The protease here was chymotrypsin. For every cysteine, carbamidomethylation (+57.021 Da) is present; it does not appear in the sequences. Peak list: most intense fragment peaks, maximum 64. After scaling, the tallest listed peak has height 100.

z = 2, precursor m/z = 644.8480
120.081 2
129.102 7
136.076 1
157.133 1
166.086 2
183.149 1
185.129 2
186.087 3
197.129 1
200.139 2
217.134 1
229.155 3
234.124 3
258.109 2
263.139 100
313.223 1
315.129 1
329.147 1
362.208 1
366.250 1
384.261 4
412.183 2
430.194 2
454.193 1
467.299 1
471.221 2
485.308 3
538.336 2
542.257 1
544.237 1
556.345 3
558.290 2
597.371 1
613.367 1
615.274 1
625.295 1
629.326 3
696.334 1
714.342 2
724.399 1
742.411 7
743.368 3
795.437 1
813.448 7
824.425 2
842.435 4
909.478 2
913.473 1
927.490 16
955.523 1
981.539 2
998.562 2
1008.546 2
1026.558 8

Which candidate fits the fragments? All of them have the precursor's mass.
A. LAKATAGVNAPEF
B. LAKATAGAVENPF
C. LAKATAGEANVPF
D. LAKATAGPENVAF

(C)

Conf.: 0.99
Explained peaks: 120.081 = F immonium | 157.133 = a2 | 166.086 = y1 | 185.129 = b2 | 186.087 = int(AN) | 197.129 = int(VP) | 200.139 = int(AK) | 258.109 = int(AGE) | 263.139 = y2 | 313.223 = b3 | 315.129 = int(EAN) | 329.147 = int(AGEA) | 362.208 = y3 | 366.250 = b4-H2O | 384.261 = b4 | 467.299 = b5-H2O | 485.308 = b5 | 538.336 = b6-H2O | 556.345 = b6 | 613.367 = b7 | 724.399 = b8-H2O | 742.411 = b8 | 795.437 = b9-H2O | 813.448 = b9 | 909.478 = b10-H2O | 927.490 = b10 | 998.562 = a11 | 1008.546 = b11-H2O | 1026.558 = b11